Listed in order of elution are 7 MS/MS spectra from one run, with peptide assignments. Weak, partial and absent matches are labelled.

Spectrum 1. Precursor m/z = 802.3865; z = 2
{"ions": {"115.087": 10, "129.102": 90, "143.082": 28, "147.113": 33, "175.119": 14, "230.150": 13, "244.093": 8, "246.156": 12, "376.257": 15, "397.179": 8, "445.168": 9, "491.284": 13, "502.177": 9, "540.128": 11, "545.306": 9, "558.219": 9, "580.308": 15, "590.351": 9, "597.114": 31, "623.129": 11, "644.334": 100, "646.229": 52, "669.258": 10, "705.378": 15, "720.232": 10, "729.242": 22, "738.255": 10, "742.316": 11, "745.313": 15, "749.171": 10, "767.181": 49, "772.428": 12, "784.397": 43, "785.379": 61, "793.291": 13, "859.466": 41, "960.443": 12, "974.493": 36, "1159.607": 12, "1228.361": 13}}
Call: SNQN[Deamidated]GKDSKPSSTPR (likely, 75%) or SN[Deamidated]QNGKDSKPSSTPR (unlikely, 10%)
The doubt is over which residue is modified.
Observed mass: 1602.758 Da
Annotated peaks for the first candidate: 644.334 is y6, 859.466 is y8, 974.493 is y9, 745.313 is b7, 580.308 is y11++, 175.119 is y1, 772.428 is y7, 960.443 is b9, 1159.607 is y11, 445.168 is b4

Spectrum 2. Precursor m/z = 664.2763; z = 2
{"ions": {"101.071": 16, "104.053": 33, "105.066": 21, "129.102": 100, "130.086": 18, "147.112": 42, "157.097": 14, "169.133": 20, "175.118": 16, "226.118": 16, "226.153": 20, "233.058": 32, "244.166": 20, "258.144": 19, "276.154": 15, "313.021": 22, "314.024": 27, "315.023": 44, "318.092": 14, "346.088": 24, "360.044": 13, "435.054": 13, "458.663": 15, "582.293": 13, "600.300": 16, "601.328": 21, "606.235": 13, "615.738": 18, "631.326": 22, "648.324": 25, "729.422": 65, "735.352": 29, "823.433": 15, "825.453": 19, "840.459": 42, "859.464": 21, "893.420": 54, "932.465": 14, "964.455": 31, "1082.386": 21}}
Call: ECMAGTSGSEEVK (confident, 99%)
PTMs: none
Observed mass: 1326.538 Da
Annotated peaks: 129.102 is y1-H2O, 893.420 is y9, 147.112 is y1, 104.053 is imm M, 233.058 is b2, 964.455 is y10, 735.352 is y7, 648.324 is y6, 346.088 is b3-H2O, 1082.386 is b11, 130.086 is y1-NH3

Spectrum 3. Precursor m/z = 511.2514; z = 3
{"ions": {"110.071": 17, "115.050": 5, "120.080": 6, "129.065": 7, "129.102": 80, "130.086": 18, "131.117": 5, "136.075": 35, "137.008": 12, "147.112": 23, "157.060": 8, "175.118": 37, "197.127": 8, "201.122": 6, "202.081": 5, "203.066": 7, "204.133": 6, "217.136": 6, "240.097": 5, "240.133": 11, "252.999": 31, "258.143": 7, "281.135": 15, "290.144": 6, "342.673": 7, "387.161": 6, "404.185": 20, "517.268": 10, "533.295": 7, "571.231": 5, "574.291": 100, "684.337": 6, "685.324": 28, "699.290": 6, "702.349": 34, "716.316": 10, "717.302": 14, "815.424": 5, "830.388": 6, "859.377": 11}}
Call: SN[Deamidated]EKEQLQGLNDR (probable, 85%) or SNEKEQ[Deamidated]LQGLNDR (unlikely, 10%)
The doubt is over which residue is modified.
PTMs: deamidation on N2
Observed mass: 1530.732 Da
Annotated peaks for the first candidate: 574.291 is y5, 175.118 is y1, 702.349 is y6, 685.324 is y6-NH3, 404.185 is y3, 717.302 is b6, 240.133 is int EK-H2O, 517.268 is y4, 342.673 is y6-H2O++, 258.143 is int EK, 203.066 is b2, 290.144 is y2, 830.388 is b7, 387.161 is y3-NH3, 699.290 is b6-H2O, 684.337 is y6-H2O, 571.231 is b5-H2O, 815.424 is y7

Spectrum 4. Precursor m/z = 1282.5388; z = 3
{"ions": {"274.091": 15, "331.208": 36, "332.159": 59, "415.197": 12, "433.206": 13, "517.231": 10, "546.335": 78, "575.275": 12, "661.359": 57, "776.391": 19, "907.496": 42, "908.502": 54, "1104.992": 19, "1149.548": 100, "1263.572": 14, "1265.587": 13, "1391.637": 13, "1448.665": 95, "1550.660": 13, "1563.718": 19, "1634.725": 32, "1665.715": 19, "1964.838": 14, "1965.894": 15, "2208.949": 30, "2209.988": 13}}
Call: GQPYATEWSDDESGNPFGGSEAN[Deamidated]GGANPFEDDSKGVR (probable, 90%)
PTMs: deamidation on N23
Observed mass: 3844.595 Da
Annotated peaks: 1149.548 is y10, 1448.665 is y14, 546.335 is y5, 332.159 is int PYA, 661.359 is y6, 331.208 is y3, 1634.725 is y16, 2208.949 is y22, 1104.992 is y22++, 1563.718 is y15, 776.391 is y7, 1964.838 is y20, 1263.572 is y11, 433.206 is int PYAT, 1391.637 is y13, 575.275 is y10++, 517.231 is b5

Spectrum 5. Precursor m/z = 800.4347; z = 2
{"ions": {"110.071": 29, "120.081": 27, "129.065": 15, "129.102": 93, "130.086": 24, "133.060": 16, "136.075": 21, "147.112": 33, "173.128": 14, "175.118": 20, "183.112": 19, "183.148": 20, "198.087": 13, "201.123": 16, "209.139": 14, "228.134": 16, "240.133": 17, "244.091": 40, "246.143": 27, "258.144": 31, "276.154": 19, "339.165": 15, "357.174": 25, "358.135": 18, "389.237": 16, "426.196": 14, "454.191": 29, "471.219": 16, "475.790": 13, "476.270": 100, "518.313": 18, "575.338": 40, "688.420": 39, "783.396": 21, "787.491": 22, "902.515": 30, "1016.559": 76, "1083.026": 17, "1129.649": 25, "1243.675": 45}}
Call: LNQ[Deamidated]NLNDVLVSLEK (possible, 50%) or LN[Deamidated]QNLNDVLVSLEK (possible, 45%)
The doubt is over which residue is modified.
Observed mass: 1598.855 Da
Annotated peaks for the first candidate: 476.270 is y4, 129.102 is y1-H2O, 1016.559 is y9, 1243.675 is y11, 575.338 is y5, 244.091 is int NQ[Deamidated], 688.420 is y6, 147.112 is y1, 258.144 is y2-H2O, 902.515 is y8, 454.191 is b4-NH3, 357.174 is b3, 1129.649 is y10, 130.086 is y1-NH3, 787.491 is y7, 183.112 is int SL-H2O, 276.154 is y2, 358.135 is int NQ[Deamidated]N, 389.237 is y3, 471.219 is b4, 201.123 is int SL, 228.134 is b2, 339.165 is b3-H2O, 173.128 is int SL-CO

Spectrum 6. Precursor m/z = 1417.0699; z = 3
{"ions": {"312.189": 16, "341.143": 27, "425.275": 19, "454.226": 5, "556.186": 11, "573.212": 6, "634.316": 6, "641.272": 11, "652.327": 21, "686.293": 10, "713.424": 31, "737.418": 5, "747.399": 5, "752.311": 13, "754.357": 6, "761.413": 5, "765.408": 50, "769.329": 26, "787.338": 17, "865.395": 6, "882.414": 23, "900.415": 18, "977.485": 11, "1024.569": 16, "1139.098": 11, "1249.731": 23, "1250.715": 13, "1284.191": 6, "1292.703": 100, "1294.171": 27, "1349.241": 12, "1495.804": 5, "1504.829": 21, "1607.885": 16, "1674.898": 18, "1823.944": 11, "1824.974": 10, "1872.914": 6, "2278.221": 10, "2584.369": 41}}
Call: QAEEDLTLPQDPTIIPPLPLQDTDLSSAPKPVDAASLVPR picked at isotope +1 (probable, 85%)
PTMs: none
Observed mass: 4248.188 Da (M+1 peak)
Annotated peaks: 1292.703 is y25++, 2584.369 is y25, 713.424 is y7, 341.143 is int PQD, 769.329 is b7-H2O, 882.414 is b8-H2O, 1249.731 is y12, 1504.829 is y29++, 652.327 is int PQDPTI, 425.275 is int LTLP, 1674.898 is y32++, 900.415 is b8, 787.338 is b7, 1607.885 is y16, 312.189 is int TLP, 1024.569 is y10, 1349.241 is y26++, 1823.944 is y18, 556.186 is b5-NH3, 1139.098 is y22++, 686.293 is b6, 573.212 is b5, 1284.191 is y25-NH3++, 454.226 is int LPQD, 1495.804 is y29-H2O++

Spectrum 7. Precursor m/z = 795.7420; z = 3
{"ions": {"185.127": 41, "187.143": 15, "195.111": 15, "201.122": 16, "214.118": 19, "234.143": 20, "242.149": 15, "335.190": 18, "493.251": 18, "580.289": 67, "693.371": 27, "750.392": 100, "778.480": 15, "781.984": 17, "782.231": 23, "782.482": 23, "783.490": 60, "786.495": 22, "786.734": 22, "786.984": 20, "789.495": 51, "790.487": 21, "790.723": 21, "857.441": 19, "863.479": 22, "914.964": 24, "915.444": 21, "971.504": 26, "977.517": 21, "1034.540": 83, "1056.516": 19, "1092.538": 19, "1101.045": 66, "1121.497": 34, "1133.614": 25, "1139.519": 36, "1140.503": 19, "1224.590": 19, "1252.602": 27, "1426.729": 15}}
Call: unknown
Observed mass: 2384.204 Da

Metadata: The study's record names Macaca mulatta and Rattus norvegicus. Sample conditions: material: dorsolateral prefrontal cortex; time: 28.6 years of age; age group: aged; extract: heat-stable fraction, total lysate (unenriched). Enzyme used for proteolysis: trypsin. The instrument used was Q Exactive.